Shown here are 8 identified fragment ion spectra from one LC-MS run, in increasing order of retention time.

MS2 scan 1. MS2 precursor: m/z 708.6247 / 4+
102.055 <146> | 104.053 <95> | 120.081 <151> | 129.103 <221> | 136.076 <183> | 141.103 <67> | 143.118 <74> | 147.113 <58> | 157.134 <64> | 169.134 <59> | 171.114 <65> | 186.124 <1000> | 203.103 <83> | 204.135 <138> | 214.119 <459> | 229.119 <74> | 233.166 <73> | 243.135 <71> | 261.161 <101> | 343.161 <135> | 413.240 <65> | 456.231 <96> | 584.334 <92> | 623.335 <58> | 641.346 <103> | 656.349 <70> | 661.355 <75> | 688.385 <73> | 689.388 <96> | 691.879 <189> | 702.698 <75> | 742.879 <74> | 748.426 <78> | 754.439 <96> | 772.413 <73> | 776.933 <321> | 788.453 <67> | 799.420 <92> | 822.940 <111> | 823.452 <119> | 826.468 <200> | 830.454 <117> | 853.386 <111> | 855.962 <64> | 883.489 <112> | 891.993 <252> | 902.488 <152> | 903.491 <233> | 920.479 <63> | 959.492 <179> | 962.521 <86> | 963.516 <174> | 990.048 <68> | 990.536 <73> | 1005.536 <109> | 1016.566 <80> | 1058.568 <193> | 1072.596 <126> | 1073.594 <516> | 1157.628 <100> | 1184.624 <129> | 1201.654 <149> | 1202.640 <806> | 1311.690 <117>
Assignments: 102.055 (immonium E), 104.053 (immonium M), 136.076 (immonium Y), 203.103 (b2), 456.231 (y4), 584.334 (y5), 623.335 (y6-H2O), 641.346 (y6), 691.879 (y13²⁺), 748.426 (y14²⁺), 754.439 (y7), 776.933 (y15²⁺), 826.468 (y16²⁺), 853.386 (b7), 883.489 (y17-NH3²⁺), 891.993 (y17²⁺), 990.048 (y19²⁺)
Interpretation: TTYEIMNPVMVGISQSNLVLGKHSGR
How sure: fairly confident
Likely co-fragmented peptide: NVEGLDVEELLGK, 2+, precursor 707.88. Ions: 147.113 (y1), 204.135 (y2), 214.119 (b2), 343.161 (b3), 688.385 (y6), 902.488 (y8), 1072.596 (y10)

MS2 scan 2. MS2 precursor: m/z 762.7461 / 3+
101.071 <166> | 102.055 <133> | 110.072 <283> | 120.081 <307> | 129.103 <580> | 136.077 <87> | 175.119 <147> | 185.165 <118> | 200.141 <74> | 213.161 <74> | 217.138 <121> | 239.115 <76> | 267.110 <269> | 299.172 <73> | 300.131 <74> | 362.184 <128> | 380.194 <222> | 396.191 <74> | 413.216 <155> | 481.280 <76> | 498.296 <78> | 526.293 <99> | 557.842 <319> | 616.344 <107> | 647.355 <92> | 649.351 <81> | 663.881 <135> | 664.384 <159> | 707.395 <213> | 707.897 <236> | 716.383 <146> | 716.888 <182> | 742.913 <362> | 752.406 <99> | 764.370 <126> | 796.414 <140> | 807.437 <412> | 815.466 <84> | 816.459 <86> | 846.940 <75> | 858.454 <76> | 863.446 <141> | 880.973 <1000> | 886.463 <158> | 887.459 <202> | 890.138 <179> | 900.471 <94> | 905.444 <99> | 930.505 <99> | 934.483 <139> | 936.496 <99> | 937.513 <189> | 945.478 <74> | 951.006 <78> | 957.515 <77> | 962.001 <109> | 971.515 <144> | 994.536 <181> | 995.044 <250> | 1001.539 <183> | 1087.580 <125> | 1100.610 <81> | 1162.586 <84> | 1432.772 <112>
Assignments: 101.071 (immonium Q), 102.055 (immonium E), 120.081 (immonium F), 175.119 (y1), 299.172 (b3), 300.131 (int(GQN)), 396.191 (b4-NH3), 413.216 (b4), 557.842 (y11²⁺), 663.881 (y13²⁺), 664.384 (y13²⁺ M+1), 707.395 (y14²⁺), 707.897 (y14²⁺ M+1), 742.913 (y15²⁺), 807.437 (y16²⁺), 880.973 (y17²⁺), 937.513 (y18²⁺), 994.536 (y19²⁺), 995.044 (y19²⁺ M+1)
Interpretation: IGQNIFEASPDGALATVLRTGR
How sure: fairly confident
Likely co-fragmented peptide: HEIPAVEELEKGPWPSFVADAKQEALR, 4+, precursor 762.40. Ions: 267.110 (b2), 380.194 (b3), 616.344 (y5), 647.355 (b6), 905.444 (b8), 930.505 (y8), 1001.539 (y9), 1100.610 (y10)

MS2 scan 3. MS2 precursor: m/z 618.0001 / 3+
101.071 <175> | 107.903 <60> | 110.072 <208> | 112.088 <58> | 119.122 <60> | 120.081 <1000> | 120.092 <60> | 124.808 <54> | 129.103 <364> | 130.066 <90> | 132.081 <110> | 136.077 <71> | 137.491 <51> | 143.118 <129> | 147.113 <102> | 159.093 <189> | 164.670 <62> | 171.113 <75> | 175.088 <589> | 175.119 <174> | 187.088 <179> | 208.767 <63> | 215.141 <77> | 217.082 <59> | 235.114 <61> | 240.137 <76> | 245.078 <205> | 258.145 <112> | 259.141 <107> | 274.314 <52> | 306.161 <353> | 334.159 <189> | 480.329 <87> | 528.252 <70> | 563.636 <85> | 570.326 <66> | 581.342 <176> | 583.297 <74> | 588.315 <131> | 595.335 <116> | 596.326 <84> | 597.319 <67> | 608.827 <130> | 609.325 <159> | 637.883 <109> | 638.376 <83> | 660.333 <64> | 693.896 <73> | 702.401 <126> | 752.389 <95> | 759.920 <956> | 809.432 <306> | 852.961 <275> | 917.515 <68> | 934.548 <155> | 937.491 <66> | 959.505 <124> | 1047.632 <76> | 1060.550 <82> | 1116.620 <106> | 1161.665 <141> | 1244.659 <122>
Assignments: 101.071 (immonium Q), 112.088 (immonium R-NH3), 120.081 (immonium F), 129.103 (y1-H2O), 136.077 (immonium Y), 147.113 (y1), 159.093 (immonium W), 217.082 (int(DE-CO)), 245.078 (int(DE)), 258.145 (y2-NH3), 306.161 (a2), 334.159 (b2), 581.342 (y9²⁺), 637.883 (y10²⁺), 693.896 (y11-NH3²⁺), 702.401 (y11²⁺), 759.920 (y12²⁺), 852.961 (y13²⁺), 917.515 (y7-NH3), 934.548 (y7), 1047.632 (y8), 1161.665 (y9)
Interpretation: FWDEINIYRLVQQK
How sure: confident

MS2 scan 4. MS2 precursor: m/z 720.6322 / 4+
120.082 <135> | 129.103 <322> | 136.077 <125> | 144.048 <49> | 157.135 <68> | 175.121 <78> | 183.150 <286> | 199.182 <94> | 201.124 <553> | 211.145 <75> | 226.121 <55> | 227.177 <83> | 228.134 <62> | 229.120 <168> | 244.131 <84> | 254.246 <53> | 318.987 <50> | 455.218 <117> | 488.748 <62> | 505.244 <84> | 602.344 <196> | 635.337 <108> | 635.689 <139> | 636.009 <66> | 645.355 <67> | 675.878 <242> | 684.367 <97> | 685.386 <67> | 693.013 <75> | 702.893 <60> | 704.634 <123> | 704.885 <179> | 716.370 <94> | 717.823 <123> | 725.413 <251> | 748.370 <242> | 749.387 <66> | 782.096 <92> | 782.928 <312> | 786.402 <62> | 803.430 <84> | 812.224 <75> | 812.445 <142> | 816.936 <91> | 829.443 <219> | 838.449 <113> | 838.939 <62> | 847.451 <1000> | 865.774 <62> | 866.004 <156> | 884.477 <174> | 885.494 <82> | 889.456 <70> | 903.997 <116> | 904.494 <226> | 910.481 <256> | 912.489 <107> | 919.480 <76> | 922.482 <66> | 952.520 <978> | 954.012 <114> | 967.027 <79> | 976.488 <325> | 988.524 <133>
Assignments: 120.082 (immonium F), 175.121 (y1), 183.150 (int(PI-CO)), 201.124 (a2), 211.145 (int(PI)), 229.120 (b2), 244.131 (int(DK)), 455.218 (b4-NH3), 488.748 (b8²⁺), 602.344 (y12²⁺), 635.337 (y18³⁺), 675.878 (y13²⁺), 684.367 (y19³⁺), 704.634 (p-CH4SO⁴⁺), 704.885 (p-CH4SO⁴⁺ M+1), 716.370 (b6), 725.413 (y14²⁺), 782.928 (y15²⁺), 803.430 (y22³⁺), 829.443 (b7), 838.449 (y16-H2O²⁺), 838.939 (y16-NH3²⁺), 847.451 (y16²⁺), 884.477 (y24³⁺), 885.494 (y9-NH3), 903.997 (y17²⁺), 904.494 (y17²⁺ M+1), 912.489 (b8-CH4SO), 952.520 (y18²⁺), 976.488 (b8)
Interpretation: DIDKPFLM[Oxidation]PIEDVFSITGRGTVVTGR
How sure: fairly confident

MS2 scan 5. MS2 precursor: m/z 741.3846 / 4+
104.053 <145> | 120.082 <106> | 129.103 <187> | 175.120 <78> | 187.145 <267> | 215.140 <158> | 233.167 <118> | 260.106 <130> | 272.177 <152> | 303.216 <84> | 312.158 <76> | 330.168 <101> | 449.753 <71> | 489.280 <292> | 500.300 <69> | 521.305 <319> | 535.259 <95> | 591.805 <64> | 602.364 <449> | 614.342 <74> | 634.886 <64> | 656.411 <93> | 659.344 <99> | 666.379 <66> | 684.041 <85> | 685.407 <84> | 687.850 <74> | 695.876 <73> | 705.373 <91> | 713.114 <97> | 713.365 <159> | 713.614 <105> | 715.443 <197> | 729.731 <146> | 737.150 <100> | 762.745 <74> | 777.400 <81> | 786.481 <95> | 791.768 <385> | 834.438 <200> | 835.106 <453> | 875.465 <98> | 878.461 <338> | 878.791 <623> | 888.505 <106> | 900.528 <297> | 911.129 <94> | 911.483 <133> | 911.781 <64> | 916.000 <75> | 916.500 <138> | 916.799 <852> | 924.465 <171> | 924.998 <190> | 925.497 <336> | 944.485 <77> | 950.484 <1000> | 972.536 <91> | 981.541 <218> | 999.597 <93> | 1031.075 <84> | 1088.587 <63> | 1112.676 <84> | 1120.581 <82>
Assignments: 104.053 (immonium M), 175.120 (y1), 187.145 (a2), 215.140 (b2), 272.177 (y2), 312.158 (b3-H2O), 330.168 (b3), 521.305 (y9²⁺), 535.259 (b9²⁺), 591.805 (b10²⁺), 614.342 (y11²⁺), 684.041 (y17³⁺), 687.850 (y23⁴⁺), 695.876 (y12²⁺), 705.373 (b12²⁺), 713.114 (y24⁴⁺), 713.365 (y24⁴⁺ M+1), 713.614 (y24⁴⁺ M+2), 729.731 (y18³⁺), 762.745 (y19³⁺), 777.400 (y13²⁺), 791.768 (y20³⁺), 834.438 (y14²⁺), 878.461 (y22³⁺), 878.791 (y22³⁺ M+1), 916.799 (y23³⁺), 950.484 (y24³⁺)
Interpretation: ITDMESVHRLINYYADQGLMLARPR
How sure: confident

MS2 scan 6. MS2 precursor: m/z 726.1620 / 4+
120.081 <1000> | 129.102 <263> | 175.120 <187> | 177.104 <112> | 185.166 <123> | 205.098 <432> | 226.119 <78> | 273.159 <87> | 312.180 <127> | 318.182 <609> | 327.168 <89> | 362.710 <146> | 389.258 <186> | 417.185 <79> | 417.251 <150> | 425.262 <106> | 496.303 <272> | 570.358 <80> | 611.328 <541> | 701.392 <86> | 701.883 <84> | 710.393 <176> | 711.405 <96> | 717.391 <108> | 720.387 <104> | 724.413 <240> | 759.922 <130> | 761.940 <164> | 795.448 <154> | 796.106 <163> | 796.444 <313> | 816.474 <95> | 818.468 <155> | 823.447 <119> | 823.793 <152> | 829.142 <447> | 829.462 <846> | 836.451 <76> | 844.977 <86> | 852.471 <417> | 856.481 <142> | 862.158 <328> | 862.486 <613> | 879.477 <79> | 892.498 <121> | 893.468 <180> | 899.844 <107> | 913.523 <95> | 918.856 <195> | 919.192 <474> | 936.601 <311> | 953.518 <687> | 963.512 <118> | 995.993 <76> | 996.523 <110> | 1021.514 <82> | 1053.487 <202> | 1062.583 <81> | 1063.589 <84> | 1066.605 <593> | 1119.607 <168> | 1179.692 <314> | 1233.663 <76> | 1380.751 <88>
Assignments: 120.081 (immonium F), 175.120 (y1), 177.104 (a2), 205.098 (b2), 312.180 (y2), 318.182 (b3), 362.710 (y6²⁺), 389.258 (a4), 417.251 (b4), 425.262 (y3), 496.303 (y4), 611.328 (y5), 724.413 (y6), 761.940 (y14²⁺), 795.448 (y7), 796.106 (y21³⁺), 796.444 (y21³⁺ M+1), 852.471 (y8), 862.158 (y23³⁺), 862.486 (y23³⁺ M+1), 899.844 (y24³⁺), 918.856 (y25³⁺), 919.192 (y25³⁺ M+1), 953.518 (y9), 1066.605 (y10), 1119.607 (b10), 1179.692 (y11)
Interpretation: FGLVVGRFNEFITNKLLTGALDALHR
How sure: confident

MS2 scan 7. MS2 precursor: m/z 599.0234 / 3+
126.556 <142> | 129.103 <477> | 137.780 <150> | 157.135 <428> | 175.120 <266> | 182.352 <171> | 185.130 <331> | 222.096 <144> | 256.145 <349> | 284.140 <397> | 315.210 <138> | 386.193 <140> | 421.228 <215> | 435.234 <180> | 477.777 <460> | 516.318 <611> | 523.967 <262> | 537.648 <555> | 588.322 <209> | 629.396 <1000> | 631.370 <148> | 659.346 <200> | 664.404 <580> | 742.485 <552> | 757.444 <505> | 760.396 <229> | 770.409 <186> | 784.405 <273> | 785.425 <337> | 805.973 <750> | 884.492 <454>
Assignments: 157.135 (a2), 175.120 (y1), 185.130 (b2), 256.145 (int(PW-CO)), 284.140 (int(PW)), 516.318 (y4), 537.648 (y14³⁺), 629.396 (y5), 631.370 (b12-H2O²⁺), 664.404 (y12²⁺), 742.485 (y6), 757.444 (y13²⁺), 805.973 (y14²⁺)
Interpretation: LAPWATAKDVILEVLR
How sure: fairly confident

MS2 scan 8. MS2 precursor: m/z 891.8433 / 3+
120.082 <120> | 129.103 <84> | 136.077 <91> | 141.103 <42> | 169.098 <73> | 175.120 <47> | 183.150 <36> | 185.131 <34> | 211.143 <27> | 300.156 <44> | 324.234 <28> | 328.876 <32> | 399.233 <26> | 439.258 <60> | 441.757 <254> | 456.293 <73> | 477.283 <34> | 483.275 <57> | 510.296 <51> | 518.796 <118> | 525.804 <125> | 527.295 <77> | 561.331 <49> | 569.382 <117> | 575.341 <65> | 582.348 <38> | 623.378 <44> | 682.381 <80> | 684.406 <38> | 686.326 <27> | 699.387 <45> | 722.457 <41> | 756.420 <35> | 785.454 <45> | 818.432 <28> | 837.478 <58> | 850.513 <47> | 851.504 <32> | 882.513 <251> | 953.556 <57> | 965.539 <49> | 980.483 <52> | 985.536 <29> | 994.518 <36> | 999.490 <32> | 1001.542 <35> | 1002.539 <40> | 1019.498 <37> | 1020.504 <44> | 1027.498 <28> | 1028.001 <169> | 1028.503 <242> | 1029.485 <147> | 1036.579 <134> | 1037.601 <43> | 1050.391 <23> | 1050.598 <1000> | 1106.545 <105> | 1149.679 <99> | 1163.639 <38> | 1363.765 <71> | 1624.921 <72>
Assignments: 120.082 (immonium F), 141.103 (int(PA-CO)), 169.098 (int(PA)), 175.120 (y1), 183.150 (int(PL-CO)), 185.131 (int(AI)), 211.143 (int(PL)), 300.156 (int(LDA)), 399.233 (b4), 439.258 (y4-NH3), 441.757 (y8²⁺), 456.293 (y4), 477.283 (y9²⁺), 483.275 (b9²⁺), 510.296 (int(PLLDA)), 518.796 (b10²⁺), 525.804 (y10²⁺), 527.295 (b5), 569.382 (y5), 575.341 (b11²⁺), 582.348 (y11²⁺), 623.378 (int(PLLDAI)), 682.381 (b13²⁺), 684.406 (y6), 785.454 (y7), 850.513 (b8), 882.513 (y8), 953.556 (y9), 965.539 (b9), 1036.579 (b10), 1050.598 (y10), 1149.679 (b11), 1363.765 (b13)
Interpretation: NKGVQPLLDAIVDFLPAPTDIPAIR
How sure: confident

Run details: Sample origin: Desulfofundulus sp. TPOSR. The sample: strain: TPOSR (DSM 110707); genome: GCF_011393055.1; material: cells; treatment: lactate (20 mM) as electron donor; time: mid-exponential phase. The digesting enzyme was trypsin. Fragmentation was carried out by HCD, with Orbitrap Exploris 480 as the instrument.